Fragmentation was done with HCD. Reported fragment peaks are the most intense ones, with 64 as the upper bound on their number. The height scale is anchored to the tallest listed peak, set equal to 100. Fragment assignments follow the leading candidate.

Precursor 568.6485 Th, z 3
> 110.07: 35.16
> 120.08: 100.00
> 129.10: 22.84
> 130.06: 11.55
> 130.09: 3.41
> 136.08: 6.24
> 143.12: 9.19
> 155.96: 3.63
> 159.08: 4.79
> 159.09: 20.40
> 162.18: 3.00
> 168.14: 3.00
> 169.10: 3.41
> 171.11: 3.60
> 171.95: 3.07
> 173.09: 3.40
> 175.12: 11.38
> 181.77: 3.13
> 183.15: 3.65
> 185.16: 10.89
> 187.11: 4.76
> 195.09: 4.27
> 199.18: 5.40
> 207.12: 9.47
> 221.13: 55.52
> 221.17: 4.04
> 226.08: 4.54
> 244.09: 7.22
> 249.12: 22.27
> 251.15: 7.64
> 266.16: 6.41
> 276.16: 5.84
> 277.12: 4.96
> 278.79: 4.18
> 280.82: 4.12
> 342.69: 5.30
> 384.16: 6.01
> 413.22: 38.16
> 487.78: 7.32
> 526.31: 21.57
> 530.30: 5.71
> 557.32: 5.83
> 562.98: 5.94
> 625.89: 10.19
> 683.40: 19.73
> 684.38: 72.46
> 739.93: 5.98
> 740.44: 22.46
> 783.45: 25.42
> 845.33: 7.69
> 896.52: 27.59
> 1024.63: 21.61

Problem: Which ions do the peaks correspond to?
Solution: 175.12 = y1 +R; 276.16 = y2 +T; 413.22 = y3 +H; 207.12 = y3(2+); 526.31 = y4 +L; 684.38 = y6 +SA; 342.69 = y6(2+); 783.45 = y7 +V; 896.52 = y8 +L; 1024.63 = y9 +K; 244.09 = b2 +EN; 226.08 = b2-H2O; 562.98 = parent-NH3(3+); 159.08 = internal SA; 169.10 = internal VS-H2O; 187.11 = internal VS; 251.15 = internal LH; 266.16 = internal HK; 110.07 = Imm-H; 159.09 = Imm-W

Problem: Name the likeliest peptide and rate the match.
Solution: {"ENWLHKLVSALHTR": 0.99}

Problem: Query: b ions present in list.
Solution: b2.

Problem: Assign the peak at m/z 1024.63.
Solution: At m/z 1024.63: y9, corresponding to the last 9 residues (KLVSALHTR), charge 1+.

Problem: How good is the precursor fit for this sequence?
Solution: Against the calculated m/z of 568.6495, the error is -1.8 ppm.

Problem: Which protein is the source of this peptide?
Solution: Endothelial lipase (LIPG, Q9Y5X9), residues 99 to 112.